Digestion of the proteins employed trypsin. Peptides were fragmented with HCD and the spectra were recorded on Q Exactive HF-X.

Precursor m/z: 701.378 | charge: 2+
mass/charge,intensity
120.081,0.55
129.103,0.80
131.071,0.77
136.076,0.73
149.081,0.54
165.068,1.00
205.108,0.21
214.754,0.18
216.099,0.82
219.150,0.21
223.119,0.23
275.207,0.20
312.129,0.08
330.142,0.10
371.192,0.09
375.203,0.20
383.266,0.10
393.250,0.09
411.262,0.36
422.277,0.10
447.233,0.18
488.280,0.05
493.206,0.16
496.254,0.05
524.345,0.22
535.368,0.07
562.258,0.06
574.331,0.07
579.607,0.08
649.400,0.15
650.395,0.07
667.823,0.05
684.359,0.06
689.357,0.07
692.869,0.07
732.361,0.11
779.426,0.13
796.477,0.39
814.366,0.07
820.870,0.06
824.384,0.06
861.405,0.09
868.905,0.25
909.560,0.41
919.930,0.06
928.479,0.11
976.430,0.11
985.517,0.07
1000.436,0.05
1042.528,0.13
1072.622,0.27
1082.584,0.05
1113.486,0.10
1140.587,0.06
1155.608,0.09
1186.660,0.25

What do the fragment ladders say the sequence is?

A precursor at m/z 701.378 with charge 2+ means a neutral mass of 1400.741 Da.

y series read C-terminus first; origin at water plus a proton (19.018):
y2 275.207: +256.189 = tentatively K + K
y3 422.277: +147.070 = F
y4 535.368: +113.091 = L/I
y5 649.400: +114.032 = N
y6 796.477: +147.077 = F
y7 909.560: +113.083 = L/I
y8 1072.622: +163.062 = Y
y9 1186.660: +114.038 = N
Last y ion to whole peptide (MH+): 215.09 = maybe N + T, or Q + S; order not shown

b ladder, starting at 1.007 for a proton, read from the N-terminus:
b2 216.099: +215.092 = maybe N + T, or Q + S; order not shown
b3 330.142: +114.043 = N
b4 493.206: +163.064 = Y

Together the steps give [215.092 Da]NYLFNLF[256.189 Da], with each open stretch written as its mass. Read L as L or I.

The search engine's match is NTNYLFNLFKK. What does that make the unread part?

NT accounts for the 215.092 gap (calc. 215.091).
KK accounts for the 256.189 gap (calc. 256.190).
Calculated mass 1400.745 Da; observed 1400.741 Da.

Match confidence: 99%
Fragment assignments:
- b2, 216.10
- y1-H2O, 129.10
- immonium Y, 136.08
- immonium F, 120.08
- y7, 909.56
- y6, 796.48
- y8, 1072.62
- y9, 1186.66
- int LFN, 375.20
- y2, 275.21
- b4, 493.21
- y5, 649.40
- y3, 422.28
- b3, 330.14
- b3-H2O, 312.13
- y4, 535.37
- precursor-NH3++, 692.87